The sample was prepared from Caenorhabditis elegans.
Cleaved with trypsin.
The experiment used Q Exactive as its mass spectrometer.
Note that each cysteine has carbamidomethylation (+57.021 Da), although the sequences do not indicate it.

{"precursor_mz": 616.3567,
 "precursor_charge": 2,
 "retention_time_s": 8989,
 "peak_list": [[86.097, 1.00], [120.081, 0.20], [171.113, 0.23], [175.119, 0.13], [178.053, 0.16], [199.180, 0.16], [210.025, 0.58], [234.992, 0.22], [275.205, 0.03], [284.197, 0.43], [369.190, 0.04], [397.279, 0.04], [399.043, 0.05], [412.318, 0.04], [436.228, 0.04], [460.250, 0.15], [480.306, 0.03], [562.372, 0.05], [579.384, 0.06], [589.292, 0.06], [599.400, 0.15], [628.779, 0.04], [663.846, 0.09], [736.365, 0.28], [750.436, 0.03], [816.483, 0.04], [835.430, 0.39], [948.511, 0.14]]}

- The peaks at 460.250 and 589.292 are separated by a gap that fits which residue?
  That is a gap of 129.042, so it matches glutamate (E) (residue mass 129.043).

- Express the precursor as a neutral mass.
  Neutral mass = 2 × (m/z − 1.00728) = 1230.699 Da.

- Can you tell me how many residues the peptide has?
  The peptide has 11 residues.

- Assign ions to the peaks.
  y1 +R (175.119); y4 +GLD (460.250); y5 +E (589.292); y6 +F (736.365); y7 +V (835.430); y8 +I (948.511); b2 +GL (171.113); b3 +L (284.197); b4 +I (397.279); immonium L/I (86.097); immonium F (120.081)

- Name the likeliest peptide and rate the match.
  1. GLLIVFEGLDR [99%]

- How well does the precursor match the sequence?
  The deviation from the calculated m/z of 616.3559 is +1.3 ppm.

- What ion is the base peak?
  What appears at m/z 86.097 is immonium L/I, namely the immonium ion of leucine or isoleucine.

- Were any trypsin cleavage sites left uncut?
  Count: 0.

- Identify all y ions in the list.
  y1, y4, y5, y6, y7 and y8.